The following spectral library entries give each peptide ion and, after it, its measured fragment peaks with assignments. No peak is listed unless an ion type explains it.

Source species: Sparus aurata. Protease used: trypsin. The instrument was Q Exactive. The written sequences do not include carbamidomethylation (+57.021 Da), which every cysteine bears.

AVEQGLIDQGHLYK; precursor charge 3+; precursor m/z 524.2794
110.071 947 = imm H; 129.102 1930 = y1-H2O;
130.086 1194 = y1-NH3; 136.075 863 = imm Y;
143.117 10000 = a2; 147.076 709 = y2-NH3++;
147.112 1853 = y1; 171.112 3743 = b2;
201.122 688 = internal VE-CO; 229.117 611 = internal VE;
240.097 1818 = internal EQ-H2O; 258.107 579 = internal EQ;
297.118 2053 = internal EQG-H2O; 310.174 1287 = y2;
315.128 516 = internal EQG; 410.203 566 = b4-H2O;
423.258 599 = y3; 438.171 463 = internal DQGH;
487.256 715 = y8++; 560.316 565 = y4;
572.309 466 = y10++; 617.337 951 = y5;
728.368 637 = y6-NH3; 745.395 1169 = y6;
860.421 3208 = y7; 973.504 1777 = y8;
1143.610 936 = y10
Match confidence: 99%

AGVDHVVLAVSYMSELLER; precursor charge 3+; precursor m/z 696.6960
175.118 4414 = y1; 417.242 1946 = y3;
530.327 2432 = y4; 579.284 3076 = b6;
659.369 1946 = y5; 678.350 3020 = b7;
746.399 10000 = y6; 791.435 4263 = b8;
862.472 6079 = b9; 877.439 5947 = y7;
961.539 1661 = b10; 1030.561 2744 = b11-H2O;
1040.502 2629 = y8; 1127.531 3352 = y9
Match confidence: 99%

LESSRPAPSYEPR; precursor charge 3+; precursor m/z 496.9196
112.087 486 = imm R-NH3; 136.075 757 = imm Y;
175.118 1539 = y1; 215.138 4900 = a2;
243.133 1505 = b2; 255.144 1156 = y2-NH3;
272.171 6860 = y2; 331.171 927 = internal SSR;
374.683 358 = y6++; 564.275 524 = y4;
580.294 495 = y10++; 614.804 498 = y11-H2O++;
623.810 10000 = y11++; 651.307 829 = y5;
679.325 1643 = y12-H2O++; 688.331 5996 = y12++;
741.386 460 = b7; 748.359 1215 = y6;
916.449 1949 = y8
Match confidence: 99%

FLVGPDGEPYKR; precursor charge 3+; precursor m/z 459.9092
102.055 703 = imm E; 120.080 10000 = imm F;
127.086 1040 = internal GP-CO; 136.075 828 = imm Y;
155.081 789 = internal GP; 175.118 2211 = y1;
185.164 2556 = internal LV-CO; 213.086 803 = internal PD;
213.159 654 = internal LV; 233.164 5254 = a2;
261.159 1740 = b2; 270.107 1079 = internal GPD;
481.238 2539 = y8++; 509.749 3787 = y9++;
559.283 610 = y10++; 563.328 3831 = y4;
692.369 1179 = y5; 749.392 1796 = y6;
864.416 1672 = y7; 1018.491 687 = y9
Match confidence: 99%

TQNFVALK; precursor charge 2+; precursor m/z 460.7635
72.081 9429 = imm V; 74.060 5498 = a1;
84.045 3291 = imm Q-NH3; 84.081 3979 = imm K-NH3;
86.097 10000 = imm L/I; 101.071 1765 = imm Q;
120.080 1549 = imm F; 129.102 3757 = y1-H2O;
130.086 1915 = y1-NH3; 147.112 3540 = y1;
230.112 1919 = b2; 260.196 1190 = y2;
262.118 824 = internal NF; 331.232 1571 = y3;
361.185 892 = internal NFV; 430.298 739 = y4;
432.222 729 = internal NFVA; 691.410 1653 = y6
Match confidence: 99%